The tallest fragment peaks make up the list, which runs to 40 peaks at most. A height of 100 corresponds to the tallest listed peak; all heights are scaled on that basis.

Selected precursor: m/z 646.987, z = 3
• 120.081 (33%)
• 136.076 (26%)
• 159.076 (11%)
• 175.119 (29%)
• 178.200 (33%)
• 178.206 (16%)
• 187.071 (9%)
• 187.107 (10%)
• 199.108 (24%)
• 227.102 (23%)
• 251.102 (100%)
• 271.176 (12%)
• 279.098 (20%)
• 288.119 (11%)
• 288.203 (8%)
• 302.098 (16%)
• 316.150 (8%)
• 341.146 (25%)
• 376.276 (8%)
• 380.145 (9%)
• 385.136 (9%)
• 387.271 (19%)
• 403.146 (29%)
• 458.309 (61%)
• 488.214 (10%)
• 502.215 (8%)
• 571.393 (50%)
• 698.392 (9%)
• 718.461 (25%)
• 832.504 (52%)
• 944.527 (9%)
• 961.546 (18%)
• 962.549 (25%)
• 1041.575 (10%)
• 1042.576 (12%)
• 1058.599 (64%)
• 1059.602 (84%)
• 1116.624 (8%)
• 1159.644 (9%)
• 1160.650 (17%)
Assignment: DYTGEDVTPENFLAVLR [high, 99%]
Mods: none; Molecular formula: C86H131N21O30; Calculated monoisotopic mass: 1937.9371 Da; Explained intensity: 85%; Bonds covered: 12 of 16; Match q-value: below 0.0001; Observed mass: 1937.939 Da; Residues whose order the peaks leave open: D1-Y2, G4-V7
Fragment matches:
120.081 → imm(F)
136.076 → imm(Y)
159.076 → int(TG)
175.119 → y1
187.071 → int(GE)
199.108 → int(TP)
227.102 → int(PE)
251.102 → a2
271.176 → y2-NH3
279.098 → b2
288.119 → int(TGE)
288.203 → y2
302.098 → int(GED)
316.150 → int(DVT)
341.146 → int(PEN)
380.145 → b3
387.271 → y3
403.146 → int(TGED)
458.309 → y4
488.214 → int(PENF)
571.393 → y5
718.461 → y6
832.504 → y7
944.527 → y8-NH3
961.546 → y8
1041.575 → y9-NH3
1042.576 → y9-NH3+i
1058.599 → y9
1059.602 → y9+i
1159.644 → y10

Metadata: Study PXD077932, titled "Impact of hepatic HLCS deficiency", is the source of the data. Sampled organism(s): Mus musculus. Sample conditions: run type: fraction series; material: liver; genotype: Hlcs floxed; time: 24 h fasted; tmt mix: eGFP-injected control and iCre-injected Hlcs liver knockout; fraction: 17. Peptides were generated by digestion with trypsin. The fragmentation method was HCD, and the measurements were made on Orbitrap Fusion Lumos.